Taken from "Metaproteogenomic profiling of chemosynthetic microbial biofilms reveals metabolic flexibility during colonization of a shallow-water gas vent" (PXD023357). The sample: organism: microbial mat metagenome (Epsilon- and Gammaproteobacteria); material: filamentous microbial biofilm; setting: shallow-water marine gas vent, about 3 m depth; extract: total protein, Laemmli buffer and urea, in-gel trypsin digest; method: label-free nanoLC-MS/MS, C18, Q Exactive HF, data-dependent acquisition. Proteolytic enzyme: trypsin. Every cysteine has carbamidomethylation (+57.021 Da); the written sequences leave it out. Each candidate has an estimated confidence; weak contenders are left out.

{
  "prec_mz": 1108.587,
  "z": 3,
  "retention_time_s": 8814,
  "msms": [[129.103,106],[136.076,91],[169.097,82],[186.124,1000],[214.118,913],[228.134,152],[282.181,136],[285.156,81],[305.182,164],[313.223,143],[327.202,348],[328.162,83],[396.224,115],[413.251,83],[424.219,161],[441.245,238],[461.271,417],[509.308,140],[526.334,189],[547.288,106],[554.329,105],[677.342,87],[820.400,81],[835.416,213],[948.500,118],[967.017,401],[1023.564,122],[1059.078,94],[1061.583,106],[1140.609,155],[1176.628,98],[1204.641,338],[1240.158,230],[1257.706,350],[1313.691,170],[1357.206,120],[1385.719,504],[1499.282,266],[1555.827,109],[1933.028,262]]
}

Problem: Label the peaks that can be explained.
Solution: {"305.182": "y3", "461.271": "y5", "677.342": "y7", "835.416": "y9", "948.500": "y10", "1061.583": "y11", "1257.706": "y13", "1933.028": "y19", "967.017": "y19(2+)", "1023.564": "y20(2+)", "1059.078": "y21(2+)", "1140.609": "y22(2+)", "1204.641": "y24(2+)", "1240.158": "y25(2+)", "1313.691": "y26(2+)", "1357.206": "y27(2+)", "1385.719": "y28(2+)", "1499.282": "y31(2+)", "1555.827": "y32(2+)", "214.118": "b2", "327.202": "b3", "441.245": "b5", "554.329": "b6", "129.103": "y1-H2O", "424.219": "b5-NH3", "186.124": "a2", "413.251": "a5", "526.334": "a6", "228.134": "int. IGG", "282.181": "int. ALP", "285.156": "int. GGIG", "547.288": "int. PTGYK", "136.076": "immonium Y"}

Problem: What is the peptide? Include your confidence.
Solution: NVIGGIGSFAGAYALPTGYKEPVILSATDGVGTK
Posterior probability: 0.99